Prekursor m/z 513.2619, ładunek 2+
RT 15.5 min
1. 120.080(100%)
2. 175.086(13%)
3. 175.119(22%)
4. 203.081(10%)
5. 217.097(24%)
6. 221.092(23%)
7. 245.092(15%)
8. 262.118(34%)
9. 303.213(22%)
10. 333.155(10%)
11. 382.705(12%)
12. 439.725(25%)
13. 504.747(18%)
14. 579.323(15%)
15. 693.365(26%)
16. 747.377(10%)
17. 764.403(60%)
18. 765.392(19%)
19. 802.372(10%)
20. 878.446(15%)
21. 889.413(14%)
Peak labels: 175.12 = y1 | 303.21 = y2 | 693.37 = y5 | 764.40 = y6 | 382.71 = y6 2+ | 878.45 = y7 | 439.73 = y7 2+ | 262.12 = b2 | 333.16 = b3 | 747.38 = y6-NH3 | 245.09 = b2-NH3 | 504.75 = precursor-NH3 2+ | 120.08 = F immonium
Candidate: FNAM[Oxidation]KDKR
Reliability: almost certain, 99%
Mods: oxidation on M4 | Theoretical neutral mass: 1024.5124 Da | Matched intensity: 74% | Cleavages seen: 5 of 7 | From protein: Tail-specific protease (prc, P23865) | Position in protein: 595-602 | Taxon: Escherichia coli | Precursor neutral mass: 1024.509 Da | Stretches of unproven order: M4-D6

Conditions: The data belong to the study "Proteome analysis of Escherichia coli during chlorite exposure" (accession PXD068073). Organism of origin: Escherichia coli. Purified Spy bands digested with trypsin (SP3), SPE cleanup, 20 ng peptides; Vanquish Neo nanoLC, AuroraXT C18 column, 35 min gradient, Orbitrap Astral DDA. The protein sample was treated with trypsin for digestion. Recorded on Orbitrap Astral.